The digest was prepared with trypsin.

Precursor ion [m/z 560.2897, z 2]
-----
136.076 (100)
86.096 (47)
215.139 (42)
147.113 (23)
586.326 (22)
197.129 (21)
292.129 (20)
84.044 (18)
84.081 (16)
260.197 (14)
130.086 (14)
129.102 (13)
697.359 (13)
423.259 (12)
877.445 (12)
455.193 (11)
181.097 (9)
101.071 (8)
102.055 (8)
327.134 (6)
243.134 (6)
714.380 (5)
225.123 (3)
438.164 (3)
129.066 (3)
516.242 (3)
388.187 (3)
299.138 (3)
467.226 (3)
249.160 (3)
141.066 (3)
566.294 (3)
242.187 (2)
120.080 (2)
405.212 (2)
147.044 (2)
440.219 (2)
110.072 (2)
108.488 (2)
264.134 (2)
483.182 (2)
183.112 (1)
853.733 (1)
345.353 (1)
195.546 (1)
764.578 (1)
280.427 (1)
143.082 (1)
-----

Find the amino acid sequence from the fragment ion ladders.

The uncharged mass of the precursor at m/z 560.2897 (2+) is 1118.565 Da.

In the y series, reading runs from the C-terminus and begins at water plus a proton (19.018):
y1 147.113: +128.095 = K
y2 260.197: +113.084 = L/I
y3 423.259: +163.062 = Y
y4 586.326: +163.067 = Y
y5 714.380: +128.054 = Q
y6 877.445: +163.065 = Y
End of the y ladder to MH+: 242.13 = a gap, perhaps E + L/I, or K + N

Partial sequence: {242.13}YQYYLK. Each L may be isoleucine.

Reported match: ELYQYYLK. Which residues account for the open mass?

242.13 Da is EL, whose residues add up to 242.127.
Peptide mass: 1118.565 Da (calculated).

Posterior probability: 0.99
Annotated peaks: 136.076: Y immonium, 86.096: L/I immonium, 215.139: a2, 147.113: y1, 586.326: y4, 292.129: int YQ, 84.044: E-H2O immonium, 84.081: K-NH3 immonium, 260.197: y2, 130.086: y1-NH3, 129.102: y1-H2O, 697.359: y5-NH3, 423.259: y3, 877.445: y6, 455.193: int YQY, 101.071: Q immonium, 102.055: a1, 327.134: int YY, 243.134: b2, 714.380: y5, 225.123: b2-H2O, 516.242: b4-H2O, 388.187: b3-H2O, 299.138: int YY-CO, 242.187: y2-H2O, 405.212: int LYQ, 440.219: int YYL, 264.134: int YQ-CO